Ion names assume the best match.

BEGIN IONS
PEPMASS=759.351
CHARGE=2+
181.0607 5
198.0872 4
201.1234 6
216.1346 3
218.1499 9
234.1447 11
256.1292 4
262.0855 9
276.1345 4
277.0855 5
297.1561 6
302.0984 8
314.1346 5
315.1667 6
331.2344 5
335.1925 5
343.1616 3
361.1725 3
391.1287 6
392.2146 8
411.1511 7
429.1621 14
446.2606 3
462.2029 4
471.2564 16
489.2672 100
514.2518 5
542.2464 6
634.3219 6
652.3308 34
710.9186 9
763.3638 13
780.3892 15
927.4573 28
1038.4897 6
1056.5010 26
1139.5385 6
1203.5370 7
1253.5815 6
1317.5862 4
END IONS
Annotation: 234.1447 -> y2 +SK, 335.1925 -> y3 +T, 392.2146 -> y4 +G, 489.2672 -> y5 +P, 652.3308 -> y6 +Y, 780.3892 -> y7 +Q, 927.4573 -> y8 +F, 1056.5010 -> y9 +E, 1203.5370 -> y10 +M[+15.9949], 1317.5862 -> y11 +N, 201.1234 -> b2 +VT, 315.1667 -> b3 +N, 462.2029 -> b4 +M[+15.9949], 216.1346 -> y2-H2O, 471.2564 -> y5-H2O, 634.3219 -> y6-H2O, 763.3638 -> y7-NH3, 1038.4897 -> y9-H2O, 1139.5385 -> y10-CH4SO, 1253.5815 -> y11-CH4SO, 297.1561 -> b3-H2O, 256.1292 -> internal PGT, 262.0855 -> internal NM[+15.9949], 276.1345 -> internal FQ, 277.0855 -> internal M[+15.9949]E, 343.1616 -> internal PGTS, 391.1287 -> internal NM[+15.9949]E
Call: VTNM[+15.9949]EFQYPGTSK
How sure: 99%
Could also be: none
Molecular formula: C66H100N16O23S
Theoretical neutral mass: 1516.6868 Da
Backbone bonds with an ion: 10 of 12
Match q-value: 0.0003
Organism: Saccharomyces cerevisiae
Measured neutral mass: 1516.687 Da

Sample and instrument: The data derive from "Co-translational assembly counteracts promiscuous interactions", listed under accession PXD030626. The sample was prepared from Saccharomyces cerevisiae. Proteins were digested with trypsin. Acquisition was done on Orbitrap Fusion Lumos. Peaks come from MaxQuant's processed lists, in which most multiply charged fragments are given as 1+.